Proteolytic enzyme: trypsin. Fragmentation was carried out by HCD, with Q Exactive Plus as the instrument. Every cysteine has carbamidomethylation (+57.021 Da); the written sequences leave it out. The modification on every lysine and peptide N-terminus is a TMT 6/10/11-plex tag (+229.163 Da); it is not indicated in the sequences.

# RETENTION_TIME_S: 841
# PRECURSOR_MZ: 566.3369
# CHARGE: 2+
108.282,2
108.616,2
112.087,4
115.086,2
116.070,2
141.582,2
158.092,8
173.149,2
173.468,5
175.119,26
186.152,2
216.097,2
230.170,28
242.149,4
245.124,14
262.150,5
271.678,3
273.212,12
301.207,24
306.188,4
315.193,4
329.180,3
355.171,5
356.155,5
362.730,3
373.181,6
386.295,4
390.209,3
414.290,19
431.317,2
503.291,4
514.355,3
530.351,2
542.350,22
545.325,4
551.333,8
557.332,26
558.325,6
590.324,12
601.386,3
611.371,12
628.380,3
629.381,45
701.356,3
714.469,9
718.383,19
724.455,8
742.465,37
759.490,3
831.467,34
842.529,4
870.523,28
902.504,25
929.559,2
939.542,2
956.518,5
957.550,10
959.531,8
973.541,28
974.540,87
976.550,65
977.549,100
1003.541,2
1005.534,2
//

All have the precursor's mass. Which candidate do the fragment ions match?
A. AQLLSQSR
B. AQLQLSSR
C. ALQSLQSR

The answer is C. Number of matched b and y ions: 10 for A, 8 for B and 14 for C.

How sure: 99%
Ions assigned: 112.087 R-NH3 immonium | 158.092 y1-NH3 | 175.119 y1 | 216.097 int. QS | 230.170 intact tag | 242.149 int. LQ | 245.124 y2-NH3 | 262.150 y2 | 273.212 a1 | 301.207 b1 | 329.180 int. LQS | 373.181 y3-NH3 | 386.295 a2 | 390.209 y3 | 414.290 b2 | 503.291 y4 | 514.355 a3 | 542.350 b3 | 557.332 precursor-H2O 2+ | 590.324 y5 | 601.386 a4 | 611.371 b4-H2O | 629.381 b4 | 701.356 y6-NH3 | 714.469 a5 | 718.383 y6 | 724.455 b5-H2O | 742.465 b5 | 831.467 y7 | 842.529 a6 | 870.523 b6 | 929.559 a7 | 939.542 b7-H2O | 957.550 b7